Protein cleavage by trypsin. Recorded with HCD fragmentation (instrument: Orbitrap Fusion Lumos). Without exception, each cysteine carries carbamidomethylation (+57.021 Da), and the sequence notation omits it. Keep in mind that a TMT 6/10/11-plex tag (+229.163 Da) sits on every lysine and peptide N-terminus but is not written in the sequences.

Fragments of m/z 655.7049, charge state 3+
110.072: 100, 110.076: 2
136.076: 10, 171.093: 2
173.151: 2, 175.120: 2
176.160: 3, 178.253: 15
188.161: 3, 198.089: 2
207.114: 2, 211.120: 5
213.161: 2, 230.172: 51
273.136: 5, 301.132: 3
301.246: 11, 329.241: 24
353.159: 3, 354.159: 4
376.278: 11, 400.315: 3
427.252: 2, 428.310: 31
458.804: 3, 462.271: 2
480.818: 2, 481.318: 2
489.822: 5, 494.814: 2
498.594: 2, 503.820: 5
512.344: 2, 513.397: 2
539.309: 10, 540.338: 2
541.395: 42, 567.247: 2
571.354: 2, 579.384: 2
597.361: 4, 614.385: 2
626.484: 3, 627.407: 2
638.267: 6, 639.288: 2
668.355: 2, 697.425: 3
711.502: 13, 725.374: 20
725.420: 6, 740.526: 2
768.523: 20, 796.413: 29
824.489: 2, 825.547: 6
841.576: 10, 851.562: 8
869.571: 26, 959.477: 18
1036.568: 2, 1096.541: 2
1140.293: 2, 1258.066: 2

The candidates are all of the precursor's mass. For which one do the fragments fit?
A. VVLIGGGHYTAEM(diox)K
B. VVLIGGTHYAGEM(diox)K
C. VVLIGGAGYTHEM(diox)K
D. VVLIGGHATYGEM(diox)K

Best fit: B
Number of matched b and y ions: 9 for A, 14 for B, 8 for C and 9 for D.

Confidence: fairly high
Peak assignments:
- 110.072: imm H
- 136.076: imm Y
- 213.161: int. VL
- 230.172: cleaved tag
- 273.136: int. HY-28
- 301.132: int. HY
- 301.246: a1
- 329.241: b1
- 353.159: int. GGTH
- 376.278: y1
- 400.315: a2
- 428.310: b2
- 494.814: b8-18^2
- 503.820: b8^2
- 513.397: a3
- 539.309: y2
- 541.395: b3
- 668.355: y3
- 711.502: b5
- 725.374: y4
- 740.526: a6
- 768.523: b6
- 796.413: y5
- 841.576: a7
- 851.562: b7-18
- 869.571: b7
- 959.477: y6
- 1096.541: y7